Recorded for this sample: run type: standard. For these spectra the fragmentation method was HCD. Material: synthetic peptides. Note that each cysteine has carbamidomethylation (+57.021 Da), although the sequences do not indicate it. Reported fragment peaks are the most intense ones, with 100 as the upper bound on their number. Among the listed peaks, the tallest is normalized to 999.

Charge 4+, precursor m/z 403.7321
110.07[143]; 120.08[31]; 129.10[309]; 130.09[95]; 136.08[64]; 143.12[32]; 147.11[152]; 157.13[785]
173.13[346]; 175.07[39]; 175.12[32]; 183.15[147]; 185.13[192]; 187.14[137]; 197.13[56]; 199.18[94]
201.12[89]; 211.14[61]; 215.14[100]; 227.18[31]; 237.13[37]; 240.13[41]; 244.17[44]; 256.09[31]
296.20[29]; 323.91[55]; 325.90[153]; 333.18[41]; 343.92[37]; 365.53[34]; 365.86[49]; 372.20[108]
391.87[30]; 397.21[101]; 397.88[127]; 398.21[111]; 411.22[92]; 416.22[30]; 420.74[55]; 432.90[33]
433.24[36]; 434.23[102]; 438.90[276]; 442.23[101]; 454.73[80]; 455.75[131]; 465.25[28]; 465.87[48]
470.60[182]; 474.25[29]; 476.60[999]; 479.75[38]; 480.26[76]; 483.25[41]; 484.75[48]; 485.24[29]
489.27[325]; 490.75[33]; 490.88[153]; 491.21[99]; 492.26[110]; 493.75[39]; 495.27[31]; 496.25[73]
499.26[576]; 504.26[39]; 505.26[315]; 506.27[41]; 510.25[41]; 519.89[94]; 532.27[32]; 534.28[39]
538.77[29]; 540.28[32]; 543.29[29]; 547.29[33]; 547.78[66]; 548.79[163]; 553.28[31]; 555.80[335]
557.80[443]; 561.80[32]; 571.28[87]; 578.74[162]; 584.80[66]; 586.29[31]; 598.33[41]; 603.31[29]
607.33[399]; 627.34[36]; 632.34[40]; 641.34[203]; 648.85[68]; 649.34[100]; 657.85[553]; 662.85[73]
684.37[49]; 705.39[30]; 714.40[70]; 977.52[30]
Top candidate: AILTVHHRIHTGEK (prob. 99%)
Elemental formula: C71H118N24O19
Monoisotopic mass: 1610.9005 Da
Precursor error: -0.8 ppm
Bond coverage: 11 of 13
Neutral mass: 1610.899 Da
Order not fixed by the main ion series: A1-I2, G12-E13
Peak assignments: y12+++ 476.60, a2 157.13, y11++ 657.85, y9++ 557.80, y10++ 607.33, internal TV-CO 173.13, y8++ 489.27, y1-H2O 129.10, y11+++ 438.90, b2 185.13, y9-H2O++ 548.79, y1 147.11, Imm-H 110.07, internal LT-CO 187.14, y9+++ 372.20, y4 434.23, y11-NH3++ 649.34, internal LT 215.14, y1-NH3 130.09, internal IL-CO 199.18, internal TV 201.12, y5 571.28, y8-H2O++ 480.26, y12++ 714.40, y11-H2O++ 648.85, internal LT-H2O 197.13, y7++ 420.74, y6 684.37, y10-H2O++ 598.33, y3 333.18, internal VH 237.13, internal IL 227.18, y12-H2O++ 705.39, y4-H2O 416.22, y8 977.52